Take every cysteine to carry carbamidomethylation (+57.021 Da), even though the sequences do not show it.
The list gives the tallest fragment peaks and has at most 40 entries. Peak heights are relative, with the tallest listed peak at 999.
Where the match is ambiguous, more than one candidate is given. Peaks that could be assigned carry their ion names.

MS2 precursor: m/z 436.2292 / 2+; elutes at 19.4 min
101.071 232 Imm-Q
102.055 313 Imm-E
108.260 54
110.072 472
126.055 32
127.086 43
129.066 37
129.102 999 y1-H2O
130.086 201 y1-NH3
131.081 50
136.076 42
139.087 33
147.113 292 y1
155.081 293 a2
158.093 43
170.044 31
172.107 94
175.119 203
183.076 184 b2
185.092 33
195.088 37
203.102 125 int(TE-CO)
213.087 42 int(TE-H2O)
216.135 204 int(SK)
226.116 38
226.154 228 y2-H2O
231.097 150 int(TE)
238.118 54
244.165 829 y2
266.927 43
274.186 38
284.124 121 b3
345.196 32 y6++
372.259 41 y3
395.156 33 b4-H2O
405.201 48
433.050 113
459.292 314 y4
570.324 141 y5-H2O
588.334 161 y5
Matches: {"(pyro)-QATESKPK": "confident"}
Modifications: cyclisation to pyroglutamate on the N-terminus
Calculated mass: 870.4447 Da
Error: -1.0 ppm
Bond coverage: 6 of 7
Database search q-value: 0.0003
Source protein: Microtubule-associated protein 1B (Map1b, P14873)
Observed mass: 870.444 Da
Residues whose order the peaks leave open: Q1-A2

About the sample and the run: organism=Mus musculus. The study asks which hippocampal proteins change during kainate-induced epileptogenesis in mice, and how two putative antiepileptogenic drugs (PSD95BP and the iNOS inhibitor 1400W) modify these changes. Mice received kainic acid or water (control), then PSD95BP, 1400W or vehicle, with n=4 per group. Hippocampi were collected 7 days after status epilepticus for label-free proteomics. Conditions of this sample: strain: C57BL/6J; material: hippocampus; time: 7 days after status epilepticus induction. Protease used: trypsin. MS used: Q Exactive.